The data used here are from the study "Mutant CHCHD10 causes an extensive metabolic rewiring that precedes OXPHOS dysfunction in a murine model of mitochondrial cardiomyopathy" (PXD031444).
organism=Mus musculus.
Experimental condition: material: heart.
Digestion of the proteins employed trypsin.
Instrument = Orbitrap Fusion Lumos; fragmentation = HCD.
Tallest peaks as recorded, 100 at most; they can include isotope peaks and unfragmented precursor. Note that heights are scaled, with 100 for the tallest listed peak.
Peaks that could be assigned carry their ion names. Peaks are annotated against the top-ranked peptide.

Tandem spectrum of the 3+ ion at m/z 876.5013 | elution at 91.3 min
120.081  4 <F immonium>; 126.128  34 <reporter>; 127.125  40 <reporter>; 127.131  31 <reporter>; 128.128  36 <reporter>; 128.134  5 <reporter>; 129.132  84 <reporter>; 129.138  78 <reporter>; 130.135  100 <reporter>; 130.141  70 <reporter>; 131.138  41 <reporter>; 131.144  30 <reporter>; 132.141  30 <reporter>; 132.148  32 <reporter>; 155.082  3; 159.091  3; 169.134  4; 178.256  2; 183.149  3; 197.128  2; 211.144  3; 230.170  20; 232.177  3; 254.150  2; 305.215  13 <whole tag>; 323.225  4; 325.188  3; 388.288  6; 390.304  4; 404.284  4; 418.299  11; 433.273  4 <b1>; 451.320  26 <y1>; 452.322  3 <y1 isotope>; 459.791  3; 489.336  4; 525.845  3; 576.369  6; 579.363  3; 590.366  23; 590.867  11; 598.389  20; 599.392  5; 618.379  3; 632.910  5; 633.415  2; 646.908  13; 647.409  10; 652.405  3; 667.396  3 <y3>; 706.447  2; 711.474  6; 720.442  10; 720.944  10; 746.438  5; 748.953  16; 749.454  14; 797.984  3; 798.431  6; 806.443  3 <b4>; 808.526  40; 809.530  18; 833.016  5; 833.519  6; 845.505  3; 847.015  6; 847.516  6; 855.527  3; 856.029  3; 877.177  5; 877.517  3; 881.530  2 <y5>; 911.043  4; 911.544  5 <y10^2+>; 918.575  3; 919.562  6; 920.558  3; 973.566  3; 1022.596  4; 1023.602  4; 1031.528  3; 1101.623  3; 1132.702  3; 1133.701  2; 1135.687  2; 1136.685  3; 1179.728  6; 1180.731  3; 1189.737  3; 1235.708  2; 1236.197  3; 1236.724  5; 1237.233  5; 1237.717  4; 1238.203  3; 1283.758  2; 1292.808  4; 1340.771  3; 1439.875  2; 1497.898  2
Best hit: [+304.2071]-QLMEVFK[+304.2071]FDTISEK[+304.2071]
Match confidence: probable
PTMs: a TMTpro tag on the N-terminus, a TMTpro tag on K7 and a TMTpro tag on K14 | Elemental formula: C102[13C]21H198N20[15N]6O33S | Calculated mass: 2626.4862 Da | Precursor error: -1.6 ppm | Matched intensity: 60% | Bonds covered: 5 of 13
Likely also present: [+304.2071]-IAK[+304.2071]EEIFGPVQPLFK[+304.2071], 3+, precursor 876.88. Ions: 489.34 is b2 | 598.39 is y2 | 711.47 is y3 | 808.53 is y4 | 1132.70 is y7 | 1179.73 is b5 | 1189.74 is y8 | 1292.81 is b6 | 1439.88 is b7